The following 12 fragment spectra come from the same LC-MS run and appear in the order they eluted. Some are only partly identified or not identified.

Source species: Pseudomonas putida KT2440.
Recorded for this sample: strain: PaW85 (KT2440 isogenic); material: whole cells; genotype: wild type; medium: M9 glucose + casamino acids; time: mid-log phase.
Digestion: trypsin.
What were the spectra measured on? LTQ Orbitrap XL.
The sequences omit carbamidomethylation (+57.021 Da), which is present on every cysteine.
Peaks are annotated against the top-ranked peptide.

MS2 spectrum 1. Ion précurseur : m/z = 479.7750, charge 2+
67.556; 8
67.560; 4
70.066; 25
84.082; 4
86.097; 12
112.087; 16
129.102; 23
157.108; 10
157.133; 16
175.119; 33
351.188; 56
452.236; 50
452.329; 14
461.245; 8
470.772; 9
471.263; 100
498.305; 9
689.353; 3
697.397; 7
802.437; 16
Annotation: y1 +R (175.12), y4 +AQS (461.25), y6 +VE (689.35), y7 +L (802.44), b4 (498.31), b6 +AQ (697.40), y1-H2O (157.11), prec-H2O(2+) (470.77), prec-NH3(2+) (471.26), imm L/I (86.10), imm R-NH3 (112.09)
Interpretation: RLVEAQSR - 99%
Explained intensity: 53%
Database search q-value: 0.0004
Source protein: 5'-nucleotidase SurE (surE, Q88MF1)

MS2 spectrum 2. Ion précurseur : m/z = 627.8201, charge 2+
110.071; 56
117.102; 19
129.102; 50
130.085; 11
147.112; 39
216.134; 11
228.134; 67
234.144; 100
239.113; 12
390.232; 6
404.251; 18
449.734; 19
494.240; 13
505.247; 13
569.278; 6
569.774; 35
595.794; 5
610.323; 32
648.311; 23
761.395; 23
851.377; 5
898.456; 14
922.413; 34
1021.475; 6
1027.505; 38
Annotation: y1 +K (147.11), y2 +S (234.14), y4 +AV (404.25), y6 +ED (648.31), y7 +I (761.40), y8 +H (898.46), y8(2+) (449.73), y9 +E (1027.51), b2 +VQ (228.13), b4 +EH (494.24), b7 +IED (851.38), b8 +A (922.41), b9 +V (1021.48), y1-H2O (129.10), y1-NH3 (130.09), y2-H2O (216.13), y9-H2O(2+) (505.25), y10-H2O(2+) (569.28), y10-NH3(2+) (569.77), imm H (110.07)
Interpretation: VQEHIEDAVSK - 99%
Explained intensity: 89%
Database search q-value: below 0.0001
Source protein: Glutarate-semialdehyde dehydrogenase (davD, Q88RC0)

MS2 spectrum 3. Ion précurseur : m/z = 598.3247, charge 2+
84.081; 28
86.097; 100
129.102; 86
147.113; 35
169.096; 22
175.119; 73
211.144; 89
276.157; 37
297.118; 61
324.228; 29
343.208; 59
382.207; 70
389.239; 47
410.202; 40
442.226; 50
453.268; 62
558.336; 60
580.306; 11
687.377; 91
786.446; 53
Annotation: y1 +R (175.12), y3 +PA (343.21), y5 +SK (558.34), y6 +E (687.38), y7 +V (786.45), b3 +(-17.03)-QQG (297.12), b4 +L (410.20), a4 (382.21), internal PA (169.10), internal ESKP (442.23), imm K-NH3 (84.08), imm L/I (86.10)
Interpretation: (-17.03)-QQGLVESKPAR - 99%
Explained intensity: 64%
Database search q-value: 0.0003
Source protein: Metal ABC transporter ATPase (PP_4933, Q88D94)

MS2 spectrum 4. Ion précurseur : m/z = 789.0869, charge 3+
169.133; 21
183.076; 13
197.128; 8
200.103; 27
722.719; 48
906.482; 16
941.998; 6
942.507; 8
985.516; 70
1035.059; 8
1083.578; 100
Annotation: y16(2+) (906.48), y17(2+) +A (942.00), y18(2+) +S (985.52), y19(2+) +V (1035.06), y20(2+) +P (1083.58), y20(3+) (722.72), b2 +AQ (200.10), b2-NH3 (183.08), internal PV-CO (169.13), internal PV (197.13), y17(2+) 13C (942.51)
Interpretation: AQPVSAGSVSSEHEKKQVEVLR - 60%; alternatively anything else - 40%

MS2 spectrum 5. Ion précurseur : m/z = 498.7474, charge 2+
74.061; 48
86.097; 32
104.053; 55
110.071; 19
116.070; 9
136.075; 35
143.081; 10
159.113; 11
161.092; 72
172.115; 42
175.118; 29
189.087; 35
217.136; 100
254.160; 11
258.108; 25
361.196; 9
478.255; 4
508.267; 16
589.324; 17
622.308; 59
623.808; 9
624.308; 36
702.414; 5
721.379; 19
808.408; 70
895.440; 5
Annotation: y1 +R (175.12), y2 +W (361.20), y3 +F (508.27), y4 +N (622.31), y5 +V (721.38), y6 +S (808.41), y7 +S (895.44), b2 +TS (189.09), b3-H2O (258.11), a1 (74.06), a2 (161.09)
Interpretation: TSSVNFWR - 99%
Explained intensity: 49%
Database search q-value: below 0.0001
Source protein: GDP-mannose 4,6-dehydratase (gmd, Q88LX8)

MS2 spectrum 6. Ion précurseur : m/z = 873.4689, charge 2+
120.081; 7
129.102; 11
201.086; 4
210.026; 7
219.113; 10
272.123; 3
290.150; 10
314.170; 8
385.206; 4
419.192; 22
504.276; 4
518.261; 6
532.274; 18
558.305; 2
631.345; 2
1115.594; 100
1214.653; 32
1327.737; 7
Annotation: y10 (1115.59), y10(2+) (558.31), y11 +V (1214.65), y12 +I (1327.74), b2 +FA (219.11), b3 +A (290.15), b4 +E (419.19), b5 +I (532.27), b6 +V (631.35), y1-H2O (129.10), internal AE (201.09), internal AAE (272.12), internal AEI (314.17), internal AAEI (385.21), imm F (120.08)
Interpretation: FAAEIVPVEVTEGKEK - 90%
Explained intensity: 94%
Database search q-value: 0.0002
Source protein: Acetyl-CoA acetyltransferase (PP_2215, Q88KS4)

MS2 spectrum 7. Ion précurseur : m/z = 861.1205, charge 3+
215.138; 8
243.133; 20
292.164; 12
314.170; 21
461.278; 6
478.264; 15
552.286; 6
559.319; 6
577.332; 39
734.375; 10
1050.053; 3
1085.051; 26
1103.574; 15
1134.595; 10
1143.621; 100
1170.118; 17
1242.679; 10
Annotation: y4 (461.28), y7 +SAD (734.38), y20(2+) (1085.05), y21(2+) +V (1134.60), y22(2+) +A (1170.12), b2 +LE (243.13), b3 +A (314.17), a2 (215.14)
Interpretation: LEAVAEIRPPEVVSEDISADGTRK - 60%; alternatively anything else - 40%

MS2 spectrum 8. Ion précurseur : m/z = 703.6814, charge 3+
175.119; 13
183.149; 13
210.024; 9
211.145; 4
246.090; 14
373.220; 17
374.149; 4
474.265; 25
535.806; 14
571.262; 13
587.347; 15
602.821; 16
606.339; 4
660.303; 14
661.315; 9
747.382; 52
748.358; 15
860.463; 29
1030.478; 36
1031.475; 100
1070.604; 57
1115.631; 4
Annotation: y1 +R (175.12), y3 +PT (373.22), y4 +T (474.27), y5 +L (587.35), y6 +C (747.38), y7 +L (860.46), y9 +PL (1070.60), y9(2+) (535.81), internal PL-CO (183.15), internal PL (211.15)
Interpretation: QYQDTQSSTPLLCLTPTR - 90%
Explained intensity: 50%
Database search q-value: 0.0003
Source protein: Aldolase/synthase (PP_1791, Q88LY5)

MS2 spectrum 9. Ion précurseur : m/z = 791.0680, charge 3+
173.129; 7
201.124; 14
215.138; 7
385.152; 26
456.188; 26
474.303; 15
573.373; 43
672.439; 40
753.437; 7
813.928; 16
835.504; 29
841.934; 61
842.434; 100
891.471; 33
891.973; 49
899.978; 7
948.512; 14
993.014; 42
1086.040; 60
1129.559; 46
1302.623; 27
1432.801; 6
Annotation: y4 (474.30), y5 +V (573.37), y6 +V (672.44), y7 +Y (835.50), y18(2+) (899.98), y20(2+) +GE (993.01), y22(2+) +GE (1086.04), y23(2+) +S (1129.56), b2 +LS (201.12), y18-NH3(2+) (891.47), a2 (173.13), y18-NH3(2+) 13C (891.97)
Interpretation: LSGEGEAGTHGGPTGDLYVVISVR - 90%
Explained intensity: 57%
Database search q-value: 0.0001
Source protein: Chaperone protein DnaJ (dnaJ, Q88DU3)

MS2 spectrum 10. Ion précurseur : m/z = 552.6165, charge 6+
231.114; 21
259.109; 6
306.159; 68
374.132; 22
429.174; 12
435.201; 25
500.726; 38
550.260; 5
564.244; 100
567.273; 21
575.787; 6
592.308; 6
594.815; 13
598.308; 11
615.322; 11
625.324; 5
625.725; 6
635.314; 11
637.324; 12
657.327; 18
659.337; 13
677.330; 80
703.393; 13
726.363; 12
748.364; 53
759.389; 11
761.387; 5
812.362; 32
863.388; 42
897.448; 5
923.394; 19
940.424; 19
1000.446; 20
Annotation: y2 +MR (306.16), y3 +E (435.20), y4 +E (564.24), y5 +L (677.33), y6 +A (748.36), y7 +D (863.39), y8 +H (1000.45), y8(2+) (500.73), y9(2+) +V (550.26), y11(2+) +TL (657.33), y16(3+) (598.31)
Interpretation: STTLKEASEVTNKEGTLAHTLVHDALEEMR - 90%
Explained intensity: 62%
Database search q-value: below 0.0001
Source protein: Biopolymer transport protein ExbB (exbB, Q88C77)

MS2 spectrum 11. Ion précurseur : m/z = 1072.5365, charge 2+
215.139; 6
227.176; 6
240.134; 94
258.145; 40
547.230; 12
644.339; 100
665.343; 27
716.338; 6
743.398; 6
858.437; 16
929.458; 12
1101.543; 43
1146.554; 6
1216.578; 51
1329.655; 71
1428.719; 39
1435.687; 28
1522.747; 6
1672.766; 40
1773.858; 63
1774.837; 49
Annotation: y5 (665.34), y9 (1101.54), y10 +D (1216.58), y11 +L (1329.66), y12 +V (1428.72), y14 +DE (1672.77), y15 +T (1773.86), b3 +GTV (258.15), b7 (716.34), b3-H2O (240.13), internal IT (215.14)
Interpretation: GTVITDEVLDGLEHGQWFK - 90%
Explained intensity: 67%
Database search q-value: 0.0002
Source protein: DNA-directed RNA polymerase subunit beta (rpoB, Q88QP2)

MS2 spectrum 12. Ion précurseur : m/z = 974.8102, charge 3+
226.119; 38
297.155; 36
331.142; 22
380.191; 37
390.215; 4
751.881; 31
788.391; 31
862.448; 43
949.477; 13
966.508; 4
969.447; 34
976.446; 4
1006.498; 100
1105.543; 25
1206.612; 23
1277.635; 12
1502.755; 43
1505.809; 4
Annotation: y3 +WGK (390.22), y7 (862.45), y8 +S (949.48), y9 +G (1006.50), y11 +TV (1206.61), y12 +A (1277.64), y14 +PQ (1502.76), y14(2+) (751.88), b10 (1105.54), internal PQ (226.12), internal PQA (297.16)
Interpretation: VSMDMLSIDLTDVPQATVGSPVEFWGK - 90%
Explained intensity: 73%
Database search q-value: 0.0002
Source protein: Alanine racemase, catabolic (dadX, Q88CB2)